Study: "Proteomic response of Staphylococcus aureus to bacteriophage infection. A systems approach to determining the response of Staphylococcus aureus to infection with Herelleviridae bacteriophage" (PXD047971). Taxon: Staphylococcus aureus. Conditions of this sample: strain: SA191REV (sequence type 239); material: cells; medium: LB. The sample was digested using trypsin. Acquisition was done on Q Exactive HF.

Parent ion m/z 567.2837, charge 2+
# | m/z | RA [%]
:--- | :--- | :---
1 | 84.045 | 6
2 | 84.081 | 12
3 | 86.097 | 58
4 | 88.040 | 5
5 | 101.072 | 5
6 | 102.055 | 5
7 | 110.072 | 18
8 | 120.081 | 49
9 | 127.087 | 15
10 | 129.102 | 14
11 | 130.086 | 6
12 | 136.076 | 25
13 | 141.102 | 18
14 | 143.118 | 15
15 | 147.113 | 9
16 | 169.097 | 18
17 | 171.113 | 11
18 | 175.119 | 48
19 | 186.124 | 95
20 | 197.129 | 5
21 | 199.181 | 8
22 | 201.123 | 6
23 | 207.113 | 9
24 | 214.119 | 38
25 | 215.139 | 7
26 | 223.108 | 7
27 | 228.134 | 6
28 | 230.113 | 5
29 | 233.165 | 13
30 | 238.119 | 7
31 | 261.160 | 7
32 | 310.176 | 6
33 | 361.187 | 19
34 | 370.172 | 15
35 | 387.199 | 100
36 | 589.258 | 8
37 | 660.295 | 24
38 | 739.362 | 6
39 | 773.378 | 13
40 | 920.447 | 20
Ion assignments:
86.097,immonium L/I
88.040,immonium D
120.081,immonium F
175.119,y1
186.124,a2
214.119,b2
233.165,internal-FL-CO
261.160,internal-FL
361.187,b3
370.172,y3-NH3
387.199,y3
589.258,y5
660.295,y6
773.378,y7
920.447,y8
Rank 1: NVFLASDPDR (confidence 99%)
Chemical formula: C49H76N14O17 | Intensity explained: 67% | Bonds covered: 6 of 9 | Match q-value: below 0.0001 | Observed mass: 1132.553 Da